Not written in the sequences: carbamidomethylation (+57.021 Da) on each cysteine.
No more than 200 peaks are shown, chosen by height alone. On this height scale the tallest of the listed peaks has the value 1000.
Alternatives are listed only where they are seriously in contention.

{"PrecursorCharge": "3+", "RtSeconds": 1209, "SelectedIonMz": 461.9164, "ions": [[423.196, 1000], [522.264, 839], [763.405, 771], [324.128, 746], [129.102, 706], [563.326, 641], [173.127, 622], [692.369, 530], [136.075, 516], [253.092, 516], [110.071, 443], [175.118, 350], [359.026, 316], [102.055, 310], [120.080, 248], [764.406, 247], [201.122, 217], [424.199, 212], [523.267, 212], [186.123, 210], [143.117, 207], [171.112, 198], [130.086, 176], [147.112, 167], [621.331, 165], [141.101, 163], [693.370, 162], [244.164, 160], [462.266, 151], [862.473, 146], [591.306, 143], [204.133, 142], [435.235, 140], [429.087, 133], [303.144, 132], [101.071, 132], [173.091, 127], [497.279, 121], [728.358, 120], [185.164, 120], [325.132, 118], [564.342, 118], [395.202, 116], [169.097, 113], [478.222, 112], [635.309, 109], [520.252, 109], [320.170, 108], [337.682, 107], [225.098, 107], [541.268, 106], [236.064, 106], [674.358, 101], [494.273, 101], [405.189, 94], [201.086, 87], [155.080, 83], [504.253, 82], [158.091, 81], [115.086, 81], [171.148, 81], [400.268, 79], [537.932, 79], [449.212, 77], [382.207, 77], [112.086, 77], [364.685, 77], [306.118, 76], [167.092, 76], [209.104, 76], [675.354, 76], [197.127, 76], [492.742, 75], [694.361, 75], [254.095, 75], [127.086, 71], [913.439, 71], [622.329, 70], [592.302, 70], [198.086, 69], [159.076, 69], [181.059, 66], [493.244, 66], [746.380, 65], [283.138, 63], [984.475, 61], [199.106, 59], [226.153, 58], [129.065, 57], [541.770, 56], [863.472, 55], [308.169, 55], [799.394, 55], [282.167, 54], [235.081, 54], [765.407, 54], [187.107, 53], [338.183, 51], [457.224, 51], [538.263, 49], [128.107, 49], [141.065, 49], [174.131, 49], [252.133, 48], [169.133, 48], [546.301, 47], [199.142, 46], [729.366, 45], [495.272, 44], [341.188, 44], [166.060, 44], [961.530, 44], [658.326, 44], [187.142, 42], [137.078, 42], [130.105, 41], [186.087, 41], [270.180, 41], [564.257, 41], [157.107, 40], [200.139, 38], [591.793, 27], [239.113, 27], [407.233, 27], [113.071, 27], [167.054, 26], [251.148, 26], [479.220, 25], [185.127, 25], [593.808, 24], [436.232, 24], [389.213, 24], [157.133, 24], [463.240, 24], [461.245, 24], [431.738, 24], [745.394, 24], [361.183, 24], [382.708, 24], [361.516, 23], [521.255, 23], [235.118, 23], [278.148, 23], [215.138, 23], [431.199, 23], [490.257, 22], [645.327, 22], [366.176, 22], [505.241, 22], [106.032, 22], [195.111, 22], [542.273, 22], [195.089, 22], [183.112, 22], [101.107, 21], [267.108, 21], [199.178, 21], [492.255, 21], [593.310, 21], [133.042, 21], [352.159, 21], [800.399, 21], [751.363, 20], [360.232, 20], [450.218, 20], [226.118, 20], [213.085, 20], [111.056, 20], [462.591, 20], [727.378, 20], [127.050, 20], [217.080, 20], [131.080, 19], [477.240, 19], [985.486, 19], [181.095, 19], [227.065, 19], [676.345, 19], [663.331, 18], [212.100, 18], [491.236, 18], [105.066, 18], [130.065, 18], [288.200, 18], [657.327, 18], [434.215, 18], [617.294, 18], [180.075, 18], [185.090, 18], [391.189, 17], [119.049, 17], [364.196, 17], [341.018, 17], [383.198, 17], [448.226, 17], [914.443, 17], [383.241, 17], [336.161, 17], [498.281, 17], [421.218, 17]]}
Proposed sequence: DHAVVVAEYRPK
P(correct): 99%
Mods: none
Precursor mass error: -2.4 ppm
Cleavages seen: 10 of 11
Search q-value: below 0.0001
Residues the ladder does not order: D1-H2
Peak assignments: 101.107 immonium K, 102.055 immonium E, 110.071 immonium H, 112.086 immonium R-NH3, 127.050 b2++, 129.102 y1-H2O, 130.086 y1-NH3, 130.105 y1-H2O 13C, 136.075 immonium Y, 137.078 immonium Y 13C, 143.117 internal-AV-CO, 147.112 y1, 171.112 internal-AV, 171.148 internal-VV-CO, 173.091 internal-AE-CO, 199.142 internal-VV, 201.086 internal-AE, 209.104 internal-HA, 212.100 b4++, 225.098 a2, 226.153 y2-H2O, 235.081 b2-H2O, 244.164 y2, 253.092 b2, 254.095 b2 13C, 270.180 internal-AVV, 282.167 y4++, 306.118 b3-H2O, 308.169 internal-HAV, 320.170 internal-YR, 324.128 b3, 325.132 b3 13C, 337.682 b7-H2O++, 338.183 b7-H2O++ 13C, 382.207 y6++, 382.708 y6++ 13C, 383.241 y3-NH3, 395.202 a4, 400.268 y3, 405.189 b4-H2O, 423.196 b4, 424.199 b4 13C, 431.199 internal-EYR-H2O, 431.738 y7++, 449.212 internal-EYR, 450.218 internal-EYR 13C, 492.742 b9++, 493.244 b9++ 13C, 494.273 a5, 495.272 a5 13C, 504.253 b5-H2O, 520.252 internal-AEYR, 521.255 internal-AEYR 13C, 522.264 b5, 523.267 b5 13C, 546.301 y4-NH3, 563.326 y4, 621.331 b6, 622.329 b6 13C, 674.358 b7-H2O, 692.369 b7, 693.370 b7 13C, 745.394 y6-H2O, 746.380 y6-NH3, 763.405 y6, 764.406 y6 13C, 765.407 y6 13C2, 862.473 y7, 863.472 y7 13C, 984.475 b9, 985.486 b9 13C

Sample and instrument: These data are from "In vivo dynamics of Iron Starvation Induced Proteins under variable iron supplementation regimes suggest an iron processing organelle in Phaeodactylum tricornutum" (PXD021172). The sample was taken from Phaeodactylum tricornutum. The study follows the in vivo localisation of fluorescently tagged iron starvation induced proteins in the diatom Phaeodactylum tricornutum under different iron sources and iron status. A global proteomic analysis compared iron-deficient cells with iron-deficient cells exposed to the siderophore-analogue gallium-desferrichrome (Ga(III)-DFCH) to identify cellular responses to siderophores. Conditions of this sample: material: cells. Peptides were generated by digestion with trypsin. Recorded on Q Exactive Plus.